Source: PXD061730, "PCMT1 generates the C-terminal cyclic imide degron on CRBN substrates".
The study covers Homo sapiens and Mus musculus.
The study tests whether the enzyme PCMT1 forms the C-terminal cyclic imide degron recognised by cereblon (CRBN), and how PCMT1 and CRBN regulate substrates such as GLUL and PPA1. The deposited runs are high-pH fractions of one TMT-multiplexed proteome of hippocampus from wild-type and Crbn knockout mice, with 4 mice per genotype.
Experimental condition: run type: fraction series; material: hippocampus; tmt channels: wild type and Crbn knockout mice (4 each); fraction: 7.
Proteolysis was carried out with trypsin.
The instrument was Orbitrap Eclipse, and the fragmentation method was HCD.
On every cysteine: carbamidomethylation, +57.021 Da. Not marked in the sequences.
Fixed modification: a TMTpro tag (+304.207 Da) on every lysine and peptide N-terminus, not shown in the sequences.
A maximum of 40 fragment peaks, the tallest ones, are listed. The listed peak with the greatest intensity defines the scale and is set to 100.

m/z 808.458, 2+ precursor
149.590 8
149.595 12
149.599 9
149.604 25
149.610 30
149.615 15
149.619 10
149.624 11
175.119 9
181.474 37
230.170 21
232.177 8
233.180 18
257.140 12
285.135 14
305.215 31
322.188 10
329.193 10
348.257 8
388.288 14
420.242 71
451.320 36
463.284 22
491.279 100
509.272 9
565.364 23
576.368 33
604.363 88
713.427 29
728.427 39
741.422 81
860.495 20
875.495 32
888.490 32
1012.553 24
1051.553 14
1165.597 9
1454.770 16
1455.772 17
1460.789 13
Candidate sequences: {"DAIHFYNK": "confident"}
Calculated monoisotopic mass: 1614.9015 Da
Cleavages seen: 7 of 7
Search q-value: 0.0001
Precursor neutral mass: 1614.901 Da
Stretches of unproven order: none
Peak labels:
internal HF-CO	257.140
internal HF	285.135
tag ion	305.215
internal AIH	322.188
b1	420.242
y1	451.320
a2	463.284
b2	491.279
y2	565.364
a3	576.368
b3	604.363
a4	713.427
y3	728.427
b4	741.422
a5	860.495
y4	875.495
b5	888.490
y5	1012.553
b6	1051.553
b7	1165.597